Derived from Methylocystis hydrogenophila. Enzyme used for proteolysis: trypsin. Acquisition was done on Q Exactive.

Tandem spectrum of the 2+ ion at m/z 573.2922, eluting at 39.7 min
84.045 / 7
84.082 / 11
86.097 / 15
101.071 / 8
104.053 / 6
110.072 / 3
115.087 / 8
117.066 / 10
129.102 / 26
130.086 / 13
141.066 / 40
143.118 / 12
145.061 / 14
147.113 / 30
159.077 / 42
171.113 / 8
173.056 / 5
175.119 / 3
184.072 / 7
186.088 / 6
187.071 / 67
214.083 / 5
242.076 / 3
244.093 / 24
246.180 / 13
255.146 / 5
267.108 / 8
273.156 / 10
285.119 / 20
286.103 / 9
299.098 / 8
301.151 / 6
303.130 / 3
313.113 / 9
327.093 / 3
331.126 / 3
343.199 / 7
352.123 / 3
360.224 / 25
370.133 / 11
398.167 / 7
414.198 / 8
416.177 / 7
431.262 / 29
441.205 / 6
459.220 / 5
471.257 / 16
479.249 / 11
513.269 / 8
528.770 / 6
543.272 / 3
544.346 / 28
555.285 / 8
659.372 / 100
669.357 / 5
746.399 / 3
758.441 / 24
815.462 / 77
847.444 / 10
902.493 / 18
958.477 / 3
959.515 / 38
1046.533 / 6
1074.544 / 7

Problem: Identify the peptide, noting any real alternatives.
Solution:
1) ADGSGVDLANVK - near certain

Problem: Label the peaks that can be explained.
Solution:
- y1, 147.11
- y2, 246.18
- y3, 360.22
- y4, 431.26
- y5, 544.35
- y6, 659.37
- y7, 758.44
- y8, 815.46
- y9, 902.49
- y10, 959.52
- y11, 1074.54
- b2, 187.07
- b3, 244.09
- b4, 331.13
- y1-H2O, 129.10
- y1-NH3, 130.09
- y3-NH3, 343.20
- y10-H2O(2+), 471.26
- y11-H2O(2+), 528.77
- b4-H2O, 313.11
- b5-H2O, 370.13
- a2, 159.08
- a4, 303.13
- GS-CO internal, 117.07
- GS internal, 145.06
- DG internal, 173.06
- AN internal, 186.09
- GSGV internal, 301.15
- DLAN internal, 414.20
- imm K-NH3, 84.08
- imm L/I, 86.10

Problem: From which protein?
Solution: Electron transfer flavoprotein subunit beta (F7D13_09250, A0ABX6EHG5, Methylocystis rosea), residues 21 to 32; number of other genes with the same peptide: 1.

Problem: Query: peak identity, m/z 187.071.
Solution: That's b2 at m/z 187.071, in other words the first 2 residues (AD), charge 1+.